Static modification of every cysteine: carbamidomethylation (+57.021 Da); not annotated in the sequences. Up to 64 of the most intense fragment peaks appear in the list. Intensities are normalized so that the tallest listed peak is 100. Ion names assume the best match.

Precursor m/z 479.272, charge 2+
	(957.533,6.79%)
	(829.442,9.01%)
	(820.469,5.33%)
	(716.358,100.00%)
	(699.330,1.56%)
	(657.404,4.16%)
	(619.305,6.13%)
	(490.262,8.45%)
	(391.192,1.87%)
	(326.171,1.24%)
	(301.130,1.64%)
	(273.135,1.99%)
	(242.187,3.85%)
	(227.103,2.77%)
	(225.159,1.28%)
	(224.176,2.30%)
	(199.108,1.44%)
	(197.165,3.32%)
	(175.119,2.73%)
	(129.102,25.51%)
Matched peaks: 175.119 y1 | 391.192 y3 | 490.262 y4 | 619.305 y5 | 716.358 y6 | 829.442 y7 | 242.187 b2 | 699.330 y6-NH3 | 224.176 b2-H2O | 225.159 b2-NH3 | 957.533 p | 199.108 PE-CO internal | 227.103 PE internal | 326.171 PEV internal
Assignment: KLPEVSER
Probability: 99%
Modified residues: none
Formula: C41H72N12O14
Intensity explained: 78%
Backbone bonds with an ion: 6 of 7
Observed mass: 956.529 Da

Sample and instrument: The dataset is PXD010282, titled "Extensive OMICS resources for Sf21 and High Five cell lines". Species in the dataset: Spodoptera frugiperda and Trichoplusia ni. Experimental condition: strain: High Five; material: cells; extract: tryptic peptides, high pH reversed-phase prefractionated; method: MaxQuant Andromeda peak list, HCD FTMS. Enzymatic digestion was performed using trypsin. These are deconvoluted peaks, so an ion of higher charge, the precursor included, can appear at its 1+ m/z.